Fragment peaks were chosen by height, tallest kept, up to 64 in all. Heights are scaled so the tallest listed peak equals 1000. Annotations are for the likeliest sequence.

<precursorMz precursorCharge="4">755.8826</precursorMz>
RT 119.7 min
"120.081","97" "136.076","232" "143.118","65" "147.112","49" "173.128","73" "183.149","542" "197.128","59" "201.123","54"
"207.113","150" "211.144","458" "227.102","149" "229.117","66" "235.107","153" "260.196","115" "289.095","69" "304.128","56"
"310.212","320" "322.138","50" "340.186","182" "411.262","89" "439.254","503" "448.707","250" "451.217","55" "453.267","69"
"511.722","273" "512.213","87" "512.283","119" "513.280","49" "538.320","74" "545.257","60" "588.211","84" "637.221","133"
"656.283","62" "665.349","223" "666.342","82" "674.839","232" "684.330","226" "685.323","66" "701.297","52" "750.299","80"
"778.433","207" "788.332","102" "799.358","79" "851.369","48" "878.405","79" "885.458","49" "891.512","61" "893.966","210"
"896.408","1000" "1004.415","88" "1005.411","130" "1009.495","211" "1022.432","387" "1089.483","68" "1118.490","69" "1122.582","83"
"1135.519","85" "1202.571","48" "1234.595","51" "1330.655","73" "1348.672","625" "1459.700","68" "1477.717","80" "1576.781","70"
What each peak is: y1 (147.112), y2 (260.196), y4 (512.283), y6 (684.330), y7 (799.358), y8 (896.408), y8(2+) (448.707), y9 (1009.495), y10 (1122.582), y12 (1348.672), y12(2+) (674.839), y13 (1477.717), y14 (1576.781), y16(2+) (893.966), b2 (235.107), b3 (322.138), b7 (851.369), b9 (1022.432), b10 (1135.519), b11 (1234.595), y8-H2O (878.405), y12-H2O (1330.655), y13-H2O (1459.700), y16-NH3(2+) (885.458), b3-H2O (304.128), b9-H2O (1004.415), b9-NH3 (1005.411), b10-NH3 (1118.490), a2 (207.113), internal SI-CO (173.128), internal PI-CO (183.149), internal VP (197.128), internal SI (201.123), internal PI (211.144), internal EP (227.102), internal VE (229.117), internal C(+57.02)Q (289.095), internal IVP (310.212), internal PEI (340.186), internal PIVE (439.254), internal PEIL (453.267), internal PDGDHD (637.221), internal PIVEPE (665.349), immonium Y (136.076)
Likeliest peptide: YASIC(+57.02)QQNGIVPIVEPEILPDGDHDLK
P(correct): 0.99
Modifications: carbamidomethylation on C5; Formula: C133H210N34O44S; Matched intensity: 82%; Cleavages seen: 17 of 26; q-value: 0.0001; Residues the ladder does not order: Y1-A2, I4-Q7, N8-G9, P12-I13, P16-E17, G22-D23, H24-D25

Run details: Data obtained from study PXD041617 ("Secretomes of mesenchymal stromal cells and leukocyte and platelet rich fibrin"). The analysed material came from Homo sapiens. Enzymatic digestion was performed using trypsin. Instrument: LTQ Orbitrap Elite; fragmentation: HCD.